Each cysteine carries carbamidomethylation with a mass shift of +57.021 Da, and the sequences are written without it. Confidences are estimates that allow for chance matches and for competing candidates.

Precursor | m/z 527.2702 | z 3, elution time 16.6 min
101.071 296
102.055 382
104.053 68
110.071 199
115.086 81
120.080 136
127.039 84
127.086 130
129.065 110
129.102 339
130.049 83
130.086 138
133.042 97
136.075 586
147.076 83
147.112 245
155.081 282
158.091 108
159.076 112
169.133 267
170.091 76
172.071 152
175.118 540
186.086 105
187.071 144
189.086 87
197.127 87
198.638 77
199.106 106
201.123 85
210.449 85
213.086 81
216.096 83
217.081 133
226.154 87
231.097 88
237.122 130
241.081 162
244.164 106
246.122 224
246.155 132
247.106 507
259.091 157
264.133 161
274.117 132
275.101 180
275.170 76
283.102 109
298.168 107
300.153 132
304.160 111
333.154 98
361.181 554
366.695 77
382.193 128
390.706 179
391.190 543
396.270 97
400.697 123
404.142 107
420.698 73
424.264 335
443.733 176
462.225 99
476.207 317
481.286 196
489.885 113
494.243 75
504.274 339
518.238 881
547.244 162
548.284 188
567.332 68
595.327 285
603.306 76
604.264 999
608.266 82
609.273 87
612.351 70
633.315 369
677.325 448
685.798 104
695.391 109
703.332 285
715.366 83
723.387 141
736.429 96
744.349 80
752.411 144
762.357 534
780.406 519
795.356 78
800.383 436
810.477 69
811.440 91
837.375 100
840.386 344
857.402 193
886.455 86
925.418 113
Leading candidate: RGPIGNQGPVGAN[+0.9840]GER
Conf.: 0.99
Formula: C64H106N24O23
Precursor mass error: +1.6 ppm
Intensity explained: 37%
Bonds covered: 12 of 15
Order taken from the database: R1-I4
Fragment annotation: immonium Q (101.07), immonium E (102.06), y1-NH3 (158.09), y1 (175.12), b6(2+) (298.17), y2 (304.16), y3 (361.18), b8-NH3(2+) (382.19), b8(2+) (390.71), a4 (396.27), y8(2+) (400.70), b4 (424.26), y4 (476.21), b5 (481.29), y5 (547.24), a6 (567.33), b6 (595.33), y6 (604.26), a7 (695.39), y7 (703.33), b7 (723.39), a8 (752.41), b8 (780.41), y8 (800.38), y9-NH3 (840.39), y9 (857.40)

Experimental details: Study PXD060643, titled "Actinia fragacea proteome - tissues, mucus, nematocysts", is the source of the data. This sample is of Actinia fragacea origin. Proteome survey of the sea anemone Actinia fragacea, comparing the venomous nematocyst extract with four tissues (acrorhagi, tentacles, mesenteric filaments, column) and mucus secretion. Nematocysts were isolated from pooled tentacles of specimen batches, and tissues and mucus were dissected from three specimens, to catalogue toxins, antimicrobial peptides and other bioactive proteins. Conditions of this sample: extract: SDT buffer protein extract, trypsin digest. Enzyme: trypsin. MS instrument: Q Exactive HF.